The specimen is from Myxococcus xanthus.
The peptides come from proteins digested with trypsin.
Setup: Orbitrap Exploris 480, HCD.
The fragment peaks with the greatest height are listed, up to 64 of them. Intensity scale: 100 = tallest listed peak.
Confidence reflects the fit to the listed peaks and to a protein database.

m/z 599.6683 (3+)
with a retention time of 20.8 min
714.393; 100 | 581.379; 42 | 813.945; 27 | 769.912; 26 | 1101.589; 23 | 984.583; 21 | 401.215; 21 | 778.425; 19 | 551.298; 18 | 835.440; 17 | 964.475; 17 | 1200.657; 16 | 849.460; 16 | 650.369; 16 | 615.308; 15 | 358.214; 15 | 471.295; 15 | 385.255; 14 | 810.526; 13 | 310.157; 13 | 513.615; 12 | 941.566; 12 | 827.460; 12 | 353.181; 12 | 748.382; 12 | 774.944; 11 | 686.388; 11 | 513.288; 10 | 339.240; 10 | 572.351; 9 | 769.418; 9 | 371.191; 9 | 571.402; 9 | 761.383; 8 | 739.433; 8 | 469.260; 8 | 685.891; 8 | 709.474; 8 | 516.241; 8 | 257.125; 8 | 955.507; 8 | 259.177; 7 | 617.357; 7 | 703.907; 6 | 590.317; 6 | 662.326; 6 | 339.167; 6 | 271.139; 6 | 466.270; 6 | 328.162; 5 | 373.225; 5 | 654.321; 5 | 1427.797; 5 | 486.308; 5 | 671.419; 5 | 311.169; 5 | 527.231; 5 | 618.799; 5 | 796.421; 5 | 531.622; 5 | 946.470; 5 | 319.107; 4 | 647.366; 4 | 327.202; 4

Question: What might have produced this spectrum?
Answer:
- VAAQGAVVC[Carbamidomethyl]MTKPVPLR (99%)

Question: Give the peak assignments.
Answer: 385.26 y(3) +PLR, 581.38 y(5) +PV, 709.47 y(6) +K, 810.53 y(7) +T, 941.57 y(8) +M, 1101.59 y(9) +C[Carbamidomethyl], 551.30 y(9)(2+), 1200.66 y(10) +V, 650.37 y(11)(2+) +V, 685.89 y(12)(2+) +A, 1427.80 y(13) +G, 714.39 y(13)(2+), 778.43 y(14)(2+) +Q, 813.95 y(15)(2+) +A, 849.46 y(16)(2+) +A, 769.42 y(14)-H2O(2+), 769.91 y(14)-NH3(2+), 353.18 b(4)-NH3, 257.13 int. AQG, 271.14 int. AAQ, 327.20 int. TKP, 328.16 int. AAQG, 686.39 y(12)(2+) iso1